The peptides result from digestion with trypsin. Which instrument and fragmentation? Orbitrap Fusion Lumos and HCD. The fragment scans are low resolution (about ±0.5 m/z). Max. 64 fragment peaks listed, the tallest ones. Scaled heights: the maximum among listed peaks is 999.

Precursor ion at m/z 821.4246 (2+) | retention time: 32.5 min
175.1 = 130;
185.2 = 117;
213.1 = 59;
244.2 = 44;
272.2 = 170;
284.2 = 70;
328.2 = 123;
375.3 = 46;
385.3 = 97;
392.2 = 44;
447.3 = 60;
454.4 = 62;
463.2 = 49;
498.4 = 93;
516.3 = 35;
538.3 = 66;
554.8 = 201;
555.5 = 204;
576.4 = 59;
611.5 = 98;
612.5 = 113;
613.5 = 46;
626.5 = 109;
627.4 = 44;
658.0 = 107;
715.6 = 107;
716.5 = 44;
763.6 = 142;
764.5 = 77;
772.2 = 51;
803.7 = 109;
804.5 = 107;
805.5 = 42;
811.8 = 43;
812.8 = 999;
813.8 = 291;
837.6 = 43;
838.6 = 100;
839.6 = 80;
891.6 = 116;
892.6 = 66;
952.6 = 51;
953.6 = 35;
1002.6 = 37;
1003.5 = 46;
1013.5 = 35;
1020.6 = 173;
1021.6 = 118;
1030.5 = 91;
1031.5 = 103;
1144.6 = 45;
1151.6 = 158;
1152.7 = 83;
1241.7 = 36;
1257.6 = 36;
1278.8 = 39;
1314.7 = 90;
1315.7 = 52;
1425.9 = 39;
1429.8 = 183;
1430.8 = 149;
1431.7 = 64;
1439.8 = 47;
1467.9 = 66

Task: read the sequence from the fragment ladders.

In neutral form, the 2+ precursor at m/z 821.4246 has a mass of 1640.835 Da.

Series: y; read from: C-terminus; start: water plus a proton (19.018):
y1 175.1: +156.1 = R
y2 272.2: +97.1 = P
y3 385.3: +113.1 = L/I
y4 498.4: +113.1 = L/I
y5 626.5: +128.1 = K/Q
y6 763.6: +137.1 = H
y7 891.6: +128.0 = K/Q
y8 1020.6: +129.0 = E
y9 1151.6: +131.0 = M
y10 1314.7: +163.1 = Y
y11 1429.8: +115.1 = D
From the end of the y ladder to the whole peptide (MH+): 212.0 = possibly D + P, or L/I + V (order not shown)

b fragments, read from the N-terminus, starting with one proton (1.007):
b2 213.1: +212.1 = possibly D + P, or L/I + V (order not shown)
b3 328.2: +115.1 = D
b 1144.6: +816.4 = an unresolved gap
b 1257.6: +113.0 = L/I
b 1467.9: +210.3 = possibly L/I + P (order not shown)
From: last b ion; to: whole peptide (MH+ - H2O); difference: 155.9 = R

So far the sequence reads {212.1}DYME(K/Q)H(K/Q)LLPR, with masses in place of the unread parts. Leu and Ile weigh the same, so both are written L.

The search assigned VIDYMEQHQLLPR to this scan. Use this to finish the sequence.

212.1 Da is VI, whose residues add up to 212.152.
Total: 1640.834 Da calculated, 1640.835 Da from the precursor.

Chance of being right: 99%
Assigned peaks: 175.1 -> y1 | 272.2 -> y2 | 385.3 -> y3 | 498.4 -> y4 | 626.5 -> y5 | 763.6 -> y6 | 891.6 -> y7 | 1020.6 -> y8 | 1151.6 -> y9 | 576.4 -> y9++ | 1314.7 -> y10 | 658.0 -> y10++ | 1429.8 -> y11 | 715.6 -> y11++ | 772.2 -> y12++ | 213.1 -> b2 | 328.2 -> b3 | 1144.6 -> b9 | 1257.6 -> b10 | 1467.9 -> b12 | 1002.6 -> y8-H2O | 1003.5 -> y8-NH3 | 185.2 -> a2 | 463.2 -> a4 | 1439.8 -> a12 | 812.8 -> precursor-H2O++ | 627.4 -> y5 13C | 764.5 -> y6 13C | 892.6 -> y7 13C | 1021.6 -> y8 13C | 1152.7 -> y9 13C | 1315.7 -> y10 13C | 1430.8 -> y11 13C